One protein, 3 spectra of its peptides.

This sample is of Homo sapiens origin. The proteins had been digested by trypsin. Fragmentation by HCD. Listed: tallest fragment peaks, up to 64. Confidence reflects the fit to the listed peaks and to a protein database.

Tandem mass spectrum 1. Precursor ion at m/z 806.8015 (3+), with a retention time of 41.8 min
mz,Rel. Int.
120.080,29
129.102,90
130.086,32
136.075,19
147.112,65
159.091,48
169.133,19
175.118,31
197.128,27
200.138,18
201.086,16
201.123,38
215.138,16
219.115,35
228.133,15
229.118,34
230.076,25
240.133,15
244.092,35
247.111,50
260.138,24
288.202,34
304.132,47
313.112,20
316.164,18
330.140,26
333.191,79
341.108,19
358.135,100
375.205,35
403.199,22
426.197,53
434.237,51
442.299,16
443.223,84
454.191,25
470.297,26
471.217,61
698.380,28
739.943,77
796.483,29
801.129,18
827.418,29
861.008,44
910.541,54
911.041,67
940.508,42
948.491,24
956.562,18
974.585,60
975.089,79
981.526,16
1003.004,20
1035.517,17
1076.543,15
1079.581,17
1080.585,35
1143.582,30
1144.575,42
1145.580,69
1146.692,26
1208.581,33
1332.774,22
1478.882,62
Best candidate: AGDNIKVEIPVLGRPKPTVTWK, confident
Labelled peaks:
147.112: y1
333.191: y2
434.237: y3
956.562: y8
1478.882: y13
739.943: y13^2
796.483: y14^2
861.008: y15^2
910.541: y16^2
974.585: y17^2
244.092: b3
358.135: b4
471.217: b5
698.380: b7
827.418: b8
940.508: b9
129.102: y1-H2O
130.086: y1-NH3
316.164: y2-NH3
341.108: b4-NH3
454.191: b5-NH3
330.140: a4
443.223: a5
801.129: prec-NH3^3
169.133: internal PV-CO
197.128: internal PV
200.138: internal NI-CO
201.123: internal TV
228.133: internal NI
229.118: internal VE
230.076: internal DN
470.297: internal IKVE
159.091: imm(W)
911.041: y16^2 M+1
975.089: y17^2 M+1

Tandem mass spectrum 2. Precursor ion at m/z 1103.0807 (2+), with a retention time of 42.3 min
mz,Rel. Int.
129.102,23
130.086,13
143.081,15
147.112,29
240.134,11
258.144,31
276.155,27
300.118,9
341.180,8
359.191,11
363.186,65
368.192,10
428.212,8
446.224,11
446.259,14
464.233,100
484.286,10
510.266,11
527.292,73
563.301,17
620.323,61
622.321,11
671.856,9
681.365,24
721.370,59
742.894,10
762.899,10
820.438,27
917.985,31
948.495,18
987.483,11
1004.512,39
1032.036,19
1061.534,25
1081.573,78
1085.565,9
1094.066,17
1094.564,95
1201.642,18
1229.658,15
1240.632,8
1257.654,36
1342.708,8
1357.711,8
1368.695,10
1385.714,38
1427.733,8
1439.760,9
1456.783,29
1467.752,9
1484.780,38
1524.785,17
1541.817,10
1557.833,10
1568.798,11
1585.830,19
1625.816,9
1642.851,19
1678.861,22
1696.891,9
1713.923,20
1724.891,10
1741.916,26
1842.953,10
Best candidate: [+43.0058]-VLDRPGPPEGPVQVTGVTSEK, confident
Labelled peaks:
147.112: y1
276.155: y2
363.186: y3
464.233: y4
563.301: y5
620.323: y6
721.370: y7
820.438: y8
948.495: y9
1201.642: y12
1427.733: y14
1524.785: y15
762.899: y15^2
1678.861: y17
917.985: y18^2
1032.036: y20^2
143.081: b1
527.292: b4
681.365: b6
1004.512: b9
1061.534: b10
1257.654: b12
1385.714: b13
1484.780: b14
742.894: b14^2
1585.830: b15
1642.851: b16
1741.916: b17
1842.953: b18
129.102: y1-H2O
130.086: y1-NH3
258.144: y2-H2O
446.224: y4-H2O
510.266: b4-NH3
987.483: b9-NH3
1240.632: b12-NH3
1368.695: b13-NH3
1467.752: b14-NH3
1568.798: b15-NH3
1625.816: b16-NH3
1724.891: b17-NH3
1229.658: a12
1357.711: a13
1456.783: a14
1557.833: a15
1713.923: a17
1094.066: prec-H2O^2
1094.564: prec-NH3^2
359.191: internal TGVT

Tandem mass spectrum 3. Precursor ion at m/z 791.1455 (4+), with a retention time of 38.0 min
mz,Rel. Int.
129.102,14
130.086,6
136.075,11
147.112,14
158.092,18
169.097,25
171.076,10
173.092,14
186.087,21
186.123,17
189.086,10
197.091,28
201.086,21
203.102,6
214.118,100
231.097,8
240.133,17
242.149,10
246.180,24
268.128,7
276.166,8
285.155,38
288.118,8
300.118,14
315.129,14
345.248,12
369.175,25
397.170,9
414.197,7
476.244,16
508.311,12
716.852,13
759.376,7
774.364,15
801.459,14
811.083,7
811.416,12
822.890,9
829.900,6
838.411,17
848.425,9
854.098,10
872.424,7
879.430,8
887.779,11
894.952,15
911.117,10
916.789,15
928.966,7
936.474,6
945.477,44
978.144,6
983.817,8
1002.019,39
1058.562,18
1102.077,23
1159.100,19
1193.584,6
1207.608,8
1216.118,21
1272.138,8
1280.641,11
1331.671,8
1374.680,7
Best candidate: VNAESTENNSLLTIKDAC[+57.0215]REDVGHYVVK, confident
Labelled peaks:
147.112: y1
246.180: y2
345.248: y3
508.311: y4
801.459: y7
716.852: y12^2
774.364: y13^2
838.411: y14^2
894.952: y15^2
945.477: y16^2
1002.019: y17^2
1058.562: y18^2
1102.077: y19^2
1159.100: y20^2
1216.118: y21^2
811.083: y21^3
1280.641: y22^2
854.098: y22^3
887.779: y23^3
1374.680: y24^2
916.789: y24^3
214.118: b2
285.155: b3
414.197: b4
129.102: y1-H2O
130.086: y1-NH3
829.900: y14-NH3^2
936.474: y16-H2O^2
1207.608: y21-NH3^2
1272.138: y22-NH3^2
197.091: b2-NH3
268.128: b3-NH3
397.170: b4-NH3
186.123: a2
158.092: internal NA-CO
171.076: internal ST-H2O
173.092: internal AE-CO
186.087: internal NA
189.086: internal ST
201.086: internal AE
203.102: internal TE-CO
231.097: internal TE
288.118: internal AES
315.129: internal NAE
136.075: imm(Y)
811.416: y21^3 M+1

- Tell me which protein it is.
  Titin (TTN, Q8WZ42).